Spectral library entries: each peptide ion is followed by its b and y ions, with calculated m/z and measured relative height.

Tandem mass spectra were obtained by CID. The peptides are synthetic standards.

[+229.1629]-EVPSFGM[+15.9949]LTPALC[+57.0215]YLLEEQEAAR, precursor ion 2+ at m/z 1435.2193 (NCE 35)
  458.281;21 (b2)
  555.334;2 (b3)
  574.294;8 (y5)
  642.366;6 (b4)
  703.337;8 (y6)
  789.434;12 (b5)
  831.911;3 (y14(2+))
  832.380;10 (y7)
  846.456;10 (b6)
  882.435;1 (y15(2+))
  938.977;1 (y16(2+))
  945.464;11 (y8)
  993.491;8 (b7)
  1012.495;3 (y17(2+))
  1058.548;10 (y9)
  1106.575;9 (b8)
  1114.540;1 (y19(2+))
  1158.056;2 (y20(2+))
  1206.582;16 (y21(2+))
  1207.623;29 (b9)
  1221.611;10 (y10)
  1256.117;2 (y22(2+))
  1304.676;5 (b10)
  1375.713;5 (b11)
  1381.642;31 (y11)
  1488.797;5 (b12)
  1494.726;13 (y12)
  1565.763;5 (y13)
  1648.828;1 (b13)
  1662.816;100 (y14)
  1763.863;25 (y15)
  1811.891;3 (b14)
  1876.947;12 (y16)
  1924.975;3 (b15)

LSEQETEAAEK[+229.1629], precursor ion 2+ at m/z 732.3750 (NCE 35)
  330.166;1 (b3)
  376.276;63 (y1)
  388.721;2 (y5(2+))
  458.225;6 (b4)
  503.766;4 (y7(2+))
  505.318;100 (y2)
  576.355;81 (y3)
  587.267;13 (b5)
  632.317;20 (y9(2+))
  647.393;93 (y4)
  675.833;11 (y10(2+))
  688.315;61 (b6)
  776.435;30 (y5)
  817.357;19 (b7)
  877.483;49 (y6)
  888.395;29 (b8)
  959.432;43 (b9)
  1006.525;20 (y7)
  1088.474;29 (b10)
  1134.584;6 (y8)
  1263.627;1 (y9)

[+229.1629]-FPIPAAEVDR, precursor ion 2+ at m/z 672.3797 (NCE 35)
  377.239;37 (b1)
  379.196;1 (y7(2+))
  389.214;8 (y3)
  474.291;3 (b2)
  484.264;5 (y9(2+))
  518.257;1 (y4)
  587.375;21 (b3)
  589.294;2 (y5)
  660.331;2 (y6)
  755.465;4 (b5)
  757.384;18 (y7)
  826.502;4 (b6)
  870.468;3 (y8)
  955.545;13 (b7)
  967.521;100 (y9)
  1054.613;3 (b8)
  1169.640;19 (b9)

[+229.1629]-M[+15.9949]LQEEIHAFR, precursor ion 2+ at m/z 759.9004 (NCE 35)
  322.187;9 (y2)
  377.206;34 (b1)
  386.709;3 (y6(2+))
  393.224;14 (y3)
  451.230;1 (y7(2+))
  490.290;10 (b2)
  515.259;3 (y8(2+))
  530.283;39 (y4)
  563.792;32 (b7(2+))
  599.310;35 (b8(2+))
  618.348;18 (b3)
  643.367;100 (y5)
  672.845;22 (b9(2+))
  747.391;19 (b4)
  772.410;51 (y6)
  876.433;53 (b5)
  901.453;31 (y7)
  989.518;32 (b6)
  1029.511;36 (y8)
  1126.576;18 (b7)
  1142.595;45 (y9)
  1197.614;10 (b8)
  1344.682;26 (b9)

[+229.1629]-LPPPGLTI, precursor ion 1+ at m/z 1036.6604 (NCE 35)
  500.308;5 (y5)
  597.361;16 (y6)
  694.413;100 (y7)
  804.518;3 (b6)
  905.566;3 (b7)

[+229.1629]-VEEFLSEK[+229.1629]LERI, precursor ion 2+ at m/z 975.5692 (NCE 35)
  288.203;13 (y2)
  329.239;17 (b1)
  417.246;9 (y3)
  458.281;48 (b2)
  530.330;9 (y4)
  587.324;65 (b3)
  682.411;22 (y9(2+))
  710.908;17 (b8(2+))
  734.392;48 (b4)
  746.932;30 (y10(2+))
  767.450;13 (b9(2+))
  811.454;17 (y11(2+))
  831.971;30 (b10(2+))
  847.476;52 (b5)
  887.588;91 (y5)
  910.022;100 (b11(2+))
  934.508;26 (b6)
  1016.630;17 (y6)
  1063.551;35 (b7)
  1103.662;61 (y7)
  1216.746;39 (y8)
  1363.815;57 (y9)
  1420.809;13 (b8)
  1492.857;39 (y10)
  1533.893;9 (b9)
  1621.900;43 (y11)
  1662.935;35 (b10)

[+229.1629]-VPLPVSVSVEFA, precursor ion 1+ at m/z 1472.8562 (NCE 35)
  426.291;2 (b2)
  539.375;22 (b3)
  636.428;2 (b4)
  651.335;1 (y6)
  735.497;29 (b5)
  738.367;3 (y7)
  822.529;22 (b6)
  921.597;37 (b7)
  934.488;15 (y9)
  1008.629;34 (b8)
  1107.698;31 (b9)
  1144.625;33 (y11)
  1236.740;100 (b10)
  1383.808;89 (b11)

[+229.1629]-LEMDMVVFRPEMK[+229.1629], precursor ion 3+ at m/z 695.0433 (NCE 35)
  343.254;9 (b1)
  367.209;4 (y4(2+))
  376.276;34 (y1)
  445.260;4 (y5(2+))
  472.297;12 (b2)
  507.316;26 (y2)
  518.794;5 (y6(2+))
  568.328;2 (y7(2+))
  603.337;5 (b3)
  617.863;6 (y8(2+))
  636.359;8 (y3)
  675.859;43 (b9(2+))
  683.383;100 (y9(2+))
  718.364;56 (b4)
  724.386;4 (b10(2+))
  733.412;62 (y4)
  740.896;8 (y10(2+))
  788.907;31 (b11(2+))
  806.417;27 (y11(2+))
  849.405;16 (b5)
  854.427;18 (b12(2+))
  870.938;36 (y12(2+))
  889.513;2 (y5)
  948.473;22 (b6)
  1036.581;4 (y6)
  1047.542;15 (b7)
  1135.650;1 (y7)
  1194.610;2 (b8)
  1234.718;5 (y8)

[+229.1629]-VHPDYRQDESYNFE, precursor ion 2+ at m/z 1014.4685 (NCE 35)
  329.239;12 (b1)
  466.298;26 (b2)
  563.350;10 (b3)
  572.235;2 (y4)
  620.817;20 (b8(2+))
  678.377;80 (b4)
  685.339;5 (b9(2+))
  728.855;3 (b10(2+))
  781.823;2 (y12(2+))
  788.310;2 (y6)
  810.386;9 (b11(2+))
  841.441;10 (b5)
  850.353;9 (y13(2+))
  867.408;45 (b12(2+))
  940.942;17 (b13(2+))
  997.542;6 (b6)
  1125.600;2 (b7)
  1187.496;3 (y9)
  1240.627;17 (b8)
  1350.560;100 (y10)
  1369.670;3 (b9)
  1465.587;5 (y11)
  1562.639;32 (y12)
  1619.765;1 (b11)
  1699.698;15 (y13)

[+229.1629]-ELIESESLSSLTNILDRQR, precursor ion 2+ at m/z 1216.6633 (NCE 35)
  359.213;9 (b1)
  459.279;57 (y3)
  472.297;22 (b2)
  574.306;1 (y4)
  585.381;26 (b3)
  651.860;3 (y11(2+))
  687.390;4 (y5)
  708.402;3 (y12(2+))
  714.424;49 (b4)
  751.918;11 (y13(2+))
  800.474;5 (y6)
  801.456;19 (b5)
  816.439;1 (y14(2+))
  859.955;34 (y15(2+))
  914.517;8 (y7)
  924.477;4 (y16(2+))
  930.498;46 (b6)
  981.019;7 (y17(2+))
  1015.564;8 (y8)
  1017.530;19 (b7)
  1037.561;28 (y18(2+))
  1065.578;5 (b17(2+))
  1128.648;19 (y9)
  1129.608;51 (b18(2+))
  1130.614;41 (b8)
  1217.646;9 (b9)
  1302.712;4 (y11)
  1304.678;7 (b10)
  1415.797;4 (y12)
  1417.762;8 (b11)
  1502.828;22 (y13)
  1518.810;9 (b12)
  1631.871;3 (y14)
  1632.853;18 (b13)
  1718.903;19 (y15)
  1745.937;14 (b14)
  1859.021;7 (b15)
  1974.048;100 (b16)

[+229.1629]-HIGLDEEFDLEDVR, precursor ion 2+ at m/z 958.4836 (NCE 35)
  274.187;27 (y2)
  367.229;34 (b1)
  389.214;8 (y3)
  447.222;2 (y7(2+))
  480.313;30 (b2)
  512.269;2 (b7(2+))
  518.257;4 (y4)
  537.335;11 (b3)
  585.803;2 (b8(2+))
  631.341;83 (y5)
  643.317;20 (b9(2+))
  650.419;17 (b4)
  699.859;3 (b10(2+))
  746.368;10 (y6)
  764.380;9 (b11(2+))
  765.446;98 (b5)
  821.894;19 (b12(2+))
  871.428;5 (b13(2+))
  893.436;30 (y7)
  894.488;34 (b6)
  1022.479;16 (y8)
  1023.531;28 (b7)
  1151.521;68 (y9)
  1170.599;11 (b8)
  1266.548;21 (y10)
  1285.626;91 (b9)
  1379.633;8 (y11)
  1398.710;9 (b10)
  1436.654;59 (y12)
  1527.753;12 (b11)
  1549.738;40 (y13)
  1642.780;100 (b12)
  1741.848;12 (b13)